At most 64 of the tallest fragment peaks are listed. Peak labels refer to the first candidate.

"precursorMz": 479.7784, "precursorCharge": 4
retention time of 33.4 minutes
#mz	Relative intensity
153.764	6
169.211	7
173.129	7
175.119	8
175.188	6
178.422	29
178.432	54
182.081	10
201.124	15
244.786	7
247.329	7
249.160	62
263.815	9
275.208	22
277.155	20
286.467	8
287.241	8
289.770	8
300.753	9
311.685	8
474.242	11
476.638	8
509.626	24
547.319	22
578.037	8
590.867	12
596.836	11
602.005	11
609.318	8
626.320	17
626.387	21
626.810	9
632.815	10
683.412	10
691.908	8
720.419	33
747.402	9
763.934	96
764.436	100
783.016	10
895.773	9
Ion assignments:
764.436,y14^2+ isotope
763.934,y14^2+
249.160,a2
720.419,y13^2+
509.626,y14^3+
547.319,y15^3+
626.387,y11^2+
277.155,b2
201.124,IS internal
590.867,y10^2+
175.119,y1
691.908,y12^2+
173.129,IS-28 internal
Call: IYISGMAPRPSLAKKQR
Certainty: 0.90
Bonds covered: 7 of 16
Protein match: Vitronectin (VTN, P04004)
Protein's organism: Homo sapiens
Neutral mass: 1915.084 Da
Residues whose order the peaks leave open: I1-Y2, P8-Q16

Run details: The sample was sourced from Homo sapiens. Conditions of this sample: material: synovial fluid, immunoprecipitated; clinical group: rheumatoid arthritis. Proteins were subjected to digestion with trypsin. Acquisition details: instrument Orbitrap Fusion Lumos, fragmentation HCD.